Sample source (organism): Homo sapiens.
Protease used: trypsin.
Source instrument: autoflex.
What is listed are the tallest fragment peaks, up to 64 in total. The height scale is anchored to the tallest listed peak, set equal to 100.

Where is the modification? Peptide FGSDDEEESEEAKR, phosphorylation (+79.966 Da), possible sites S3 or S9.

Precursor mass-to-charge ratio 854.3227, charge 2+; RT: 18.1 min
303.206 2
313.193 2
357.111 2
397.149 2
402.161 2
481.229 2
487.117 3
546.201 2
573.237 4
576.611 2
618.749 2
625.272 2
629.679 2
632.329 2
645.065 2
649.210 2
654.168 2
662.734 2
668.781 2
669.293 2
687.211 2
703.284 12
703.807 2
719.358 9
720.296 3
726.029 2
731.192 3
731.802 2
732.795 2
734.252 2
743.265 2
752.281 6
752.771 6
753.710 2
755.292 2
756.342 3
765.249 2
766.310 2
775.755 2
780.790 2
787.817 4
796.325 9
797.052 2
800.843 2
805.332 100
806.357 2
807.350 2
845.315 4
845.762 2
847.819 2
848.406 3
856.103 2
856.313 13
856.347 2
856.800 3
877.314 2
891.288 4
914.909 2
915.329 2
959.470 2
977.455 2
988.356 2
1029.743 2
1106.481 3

S3 bears the modification, and the peptide is FGS[Phospho]DDEEESEEAKR. A modification at S3 accounts for y6 at 719.358, b6 at 731.192 and y7 at 848.406, whereas one at S9 does not.

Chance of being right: 0.99
Annotated peaks:
632.33 → y5
719.36 → y6
848.41 → y7
977.46 → y8
1106.48 → y9
668.78 → y11²⁺
752.28 → y12²⁺
780.79 → y13²⁺
487.12 → b4
731.19 → b6
703.28 → y12-H3PO4²⁺
743.27 → y12-H2O²⁺
731.80 → y13-H3PO4²⁺
891.29 → b8-H3PO4
805.33 → precursor-H3PO4²⁺
845.32 → precursor-H2O²⁺